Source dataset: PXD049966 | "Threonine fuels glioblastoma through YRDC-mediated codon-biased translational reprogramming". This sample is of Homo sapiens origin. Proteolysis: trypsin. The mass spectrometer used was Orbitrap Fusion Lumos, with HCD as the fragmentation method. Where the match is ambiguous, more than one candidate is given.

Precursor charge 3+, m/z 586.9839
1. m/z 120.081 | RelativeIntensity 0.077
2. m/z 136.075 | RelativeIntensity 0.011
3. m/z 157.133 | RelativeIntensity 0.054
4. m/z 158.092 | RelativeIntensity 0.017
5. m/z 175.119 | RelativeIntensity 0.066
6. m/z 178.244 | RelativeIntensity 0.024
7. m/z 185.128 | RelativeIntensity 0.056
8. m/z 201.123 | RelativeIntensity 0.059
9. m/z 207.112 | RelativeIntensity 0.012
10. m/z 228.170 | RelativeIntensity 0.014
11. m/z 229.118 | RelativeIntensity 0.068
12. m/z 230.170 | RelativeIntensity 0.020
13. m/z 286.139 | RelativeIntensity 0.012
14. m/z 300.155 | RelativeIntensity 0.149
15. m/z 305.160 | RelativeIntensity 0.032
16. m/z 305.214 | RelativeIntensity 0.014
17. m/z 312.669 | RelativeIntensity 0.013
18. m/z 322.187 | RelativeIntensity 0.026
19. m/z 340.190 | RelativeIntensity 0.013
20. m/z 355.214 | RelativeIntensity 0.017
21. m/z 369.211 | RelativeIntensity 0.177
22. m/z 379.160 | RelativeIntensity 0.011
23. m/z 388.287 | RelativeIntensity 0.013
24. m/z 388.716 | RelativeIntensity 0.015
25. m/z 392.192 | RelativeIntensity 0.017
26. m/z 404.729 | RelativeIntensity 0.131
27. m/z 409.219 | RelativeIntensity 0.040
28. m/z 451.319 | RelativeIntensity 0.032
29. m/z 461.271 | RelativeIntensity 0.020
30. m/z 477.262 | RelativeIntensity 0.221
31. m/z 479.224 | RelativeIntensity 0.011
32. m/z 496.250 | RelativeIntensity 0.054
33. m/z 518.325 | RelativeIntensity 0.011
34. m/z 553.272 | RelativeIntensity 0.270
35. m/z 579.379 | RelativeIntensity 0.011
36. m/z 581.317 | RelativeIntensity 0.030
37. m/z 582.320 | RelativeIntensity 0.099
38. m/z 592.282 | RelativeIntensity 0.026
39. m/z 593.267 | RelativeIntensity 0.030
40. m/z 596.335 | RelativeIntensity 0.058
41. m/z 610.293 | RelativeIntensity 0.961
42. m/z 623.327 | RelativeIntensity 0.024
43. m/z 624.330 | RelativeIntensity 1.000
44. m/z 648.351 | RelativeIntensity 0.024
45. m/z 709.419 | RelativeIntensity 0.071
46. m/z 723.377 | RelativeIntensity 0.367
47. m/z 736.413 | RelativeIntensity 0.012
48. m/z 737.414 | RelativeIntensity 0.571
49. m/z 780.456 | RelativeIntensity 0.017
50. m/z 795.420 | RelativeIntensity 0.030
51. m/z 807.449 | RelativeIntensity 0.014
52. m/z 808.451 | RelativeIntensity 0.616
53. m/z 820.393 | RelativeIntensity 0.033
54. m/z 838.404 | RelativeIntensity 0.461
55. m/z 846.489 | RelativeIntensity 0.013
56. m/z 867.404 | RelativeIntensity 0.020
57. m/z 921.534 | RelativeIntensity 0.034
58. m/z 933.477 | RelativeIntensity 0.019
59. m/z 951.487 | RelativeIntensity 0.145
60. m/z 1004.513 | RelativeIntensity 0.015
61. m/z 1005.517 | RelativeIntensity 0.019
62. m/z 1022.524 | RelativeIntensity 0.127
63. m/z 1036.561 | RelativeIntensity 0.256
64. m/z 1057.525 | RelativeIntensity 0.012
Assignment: [TMTpro]-GDFIALDLGGSSFR
Match probability: 0.99
Mods: a TMTpro tag on the N-terminus; Monoisotopic mass: 1757.9273 Da; Intensity explained: 88%; Cleavages seen: 12 of 13; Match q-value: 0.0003; Protein: Hexokinase-1 (HK1, P19367); Position in protein: 78-91; Taxon: Homo sapiens
Explained peaks: 624.33 (b3); 610.29 (y6); 808.45 (b5); 737.41 (b4); 838.40 (y8); 723.38 (y7); 553.27 (y5); 1036.56 (b7); 477.26 (b2); 300.16 (ALD internal); 951.49 (y9); 1022.52 (y10); 120.08 (imm. F); 709.42 (a4); 229.12 (LD internal); 175.12 (y1); 201.12 (LD-CO internal); 596.34 (a3); 185.13 (IA internal); 496.25 (y4); 157.13 (IA-CO internal); 409.22 (y3); 921.53 (b6); 820.39 (y8-H2O); 305.16 (y2-NH3); 593.27 (y6-NH3); 592.28 (y6-H2O); 322.19 (y2); 933.48 (y9-H2O); 780.46 (a5); 158.09 (y1-NH3); 392.19 (y3-NH3); 1004.51 (y10-H2O); 305.21 (cleaved tag); 286.14 (DLG internal); 379.16 (GSSF internal); 479.22 (y4-NH3)